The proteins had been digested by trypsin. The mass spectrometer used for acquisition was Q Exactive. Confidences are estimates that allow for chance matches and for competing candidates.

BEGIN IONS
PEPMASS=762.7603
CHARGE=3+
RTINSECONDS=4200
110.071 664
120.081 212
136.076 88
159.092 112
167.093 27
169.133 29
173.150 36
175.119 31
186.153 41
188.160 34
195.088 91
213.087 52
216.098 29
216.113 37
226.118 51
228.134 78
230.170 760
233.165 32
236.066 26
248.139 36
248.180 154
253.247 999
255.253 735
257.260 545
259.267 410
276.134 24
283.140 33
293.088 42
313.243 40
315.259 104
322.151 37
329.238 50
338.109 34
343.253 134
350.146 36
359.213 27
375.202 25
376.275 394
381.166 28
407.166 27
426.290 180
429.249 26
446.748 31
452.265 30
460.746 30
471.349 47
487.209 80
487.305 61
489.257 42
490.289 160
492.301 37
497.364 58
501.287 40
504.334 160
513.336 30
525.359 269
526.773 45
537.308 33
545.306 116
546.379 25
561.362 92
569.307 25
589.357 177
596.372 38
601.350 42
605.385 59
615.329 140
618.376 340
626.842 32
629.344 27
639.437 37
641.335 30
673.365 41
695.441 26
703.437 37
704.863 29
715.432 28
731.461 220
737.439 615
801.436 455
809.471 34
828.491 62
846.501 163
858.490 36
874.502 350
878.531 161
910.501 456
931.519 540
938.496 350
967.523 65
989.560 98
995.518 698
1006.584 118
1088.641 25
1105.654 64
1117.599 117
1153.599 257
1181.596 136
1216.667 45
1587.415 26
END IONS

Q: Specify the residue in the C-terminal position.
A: K (lysine).

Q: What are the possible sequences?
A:
#1 [TMT6plex]-LM[Oxidation]VPDHGWVQFLNQK[TMT6plex]: probable, 90%

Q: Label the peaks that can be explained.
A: 110.071 imm(H), 120.081 imm(F), 159.092 imm(W), 230.170 intact tag, 315.259 a1, 343.253 b1, 350.146 PDH internal, 375.202 VQF internal, 376.275 y1, 381.166 HGW internal, 407.166 PDHG internal, 426.290 b2-CH4SO, 460.746 b6-H2O^2, 487.305 y2-NH3, 489.257 b7-H2O^2, 490.289 b2, 504.334 y2, 525.359 b3-CH4SO, 561.362 a3, 589.357 b3, 601.350 y3-NH3, 618.376 y3, 704.863 b10^2, 731.461 y4, 737.439 b5-CH4SO, 801.436 b5, 874.502 b6-CH4SO, 878.531 y5, 910.501 a6, 931.519 b7-CH4SO, 938.496 b6, 967.523 a7, 989.560 y6-NH3, 995.518 b7, 1006.584 y6, 1105.654 y7, 1117.599 b8-CH4SO, 1153.599 a8, 1181.596 b8, 1216.667 b9-CH4SO

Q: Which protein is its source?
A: Sucrose-phosphatase (KIW84_062492, A0A9D4W606, Pisum sativum), residues 87 to 101.

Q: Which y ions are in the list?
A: y1, y2, y3, y4, y5, y6 and y7.

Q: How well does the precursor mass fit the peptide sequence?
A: The mass error is +8.5 ppm, as the calculated m/z is 762.7538.

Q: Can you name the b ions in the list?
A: b1, b2, b3, b5, b6, b7, b8 and b10.